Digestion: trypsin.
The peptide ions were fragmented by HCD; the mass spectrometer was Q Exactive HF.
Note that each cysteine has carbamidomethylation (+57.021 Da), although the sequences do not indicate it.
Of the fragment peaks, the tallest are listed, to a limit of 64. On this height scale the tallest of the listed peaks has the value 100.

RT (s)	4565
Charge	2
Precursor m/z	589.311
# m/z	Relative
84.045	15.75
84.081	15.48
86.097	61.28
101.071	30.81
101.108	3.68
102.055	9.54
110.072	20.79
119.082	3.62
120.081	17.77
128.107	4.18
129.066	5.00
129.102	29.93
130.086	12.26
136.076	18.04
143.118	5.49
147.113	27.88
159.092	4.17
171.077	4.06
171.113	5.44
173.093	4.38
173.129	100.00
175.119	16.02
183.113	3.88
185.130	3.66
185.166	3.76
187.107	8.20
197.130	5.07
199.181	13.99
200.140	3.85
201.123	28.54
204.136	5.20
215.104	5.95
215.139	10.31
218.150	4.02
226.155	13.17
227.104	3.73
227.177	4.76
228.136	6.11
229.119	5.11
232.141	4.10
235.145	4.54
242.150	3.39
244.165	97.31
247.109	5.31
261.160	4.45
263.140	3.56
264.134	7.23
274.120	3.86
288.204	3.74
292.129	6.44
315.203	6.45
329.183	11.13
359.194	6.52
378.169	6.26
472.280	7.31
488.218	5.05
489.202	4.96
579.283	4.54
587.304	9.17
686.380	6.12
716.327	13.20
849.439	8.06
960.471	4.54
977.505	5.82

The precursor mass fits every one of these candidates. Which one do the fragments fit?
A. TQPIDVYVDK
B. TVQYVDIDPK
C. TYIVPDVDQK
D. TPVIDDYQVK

B

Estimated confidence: 99%
Interpreted peaks: 173.129 a2 | 244.165 y2 | 86.097 immonium L/I | 101.071 immonium Q | 129.102 y1-H2O | 201.123 b2 | 147.113 y1 | 136.076 immonium Y | 84.045 immonium Q-NH3 | 84.081 immonium K-NH3 | 226.155 y2-H2O | 130.086 y1-NH3 | 329.183 b3 | 587.304 y5 | 187.107 internal-VD-CO | 849.439 y7 | 472.280 y4 | 264.134 internal-QY-CO | 359.194 y3 | 292.129 internal-QY | 378.169 internal-YVD | 686.380 y6 | 228.136 internal-VQ | 215.104 internal-VD | 977.505 y8 | 229.119 internal-DI | 960.471 y8-NH3 | 235.145 internal-YV-CO | 183.113 b2-H2O | 200.140 internal-VQ-CO | 101.108 immonium K | 263.140 internal-YV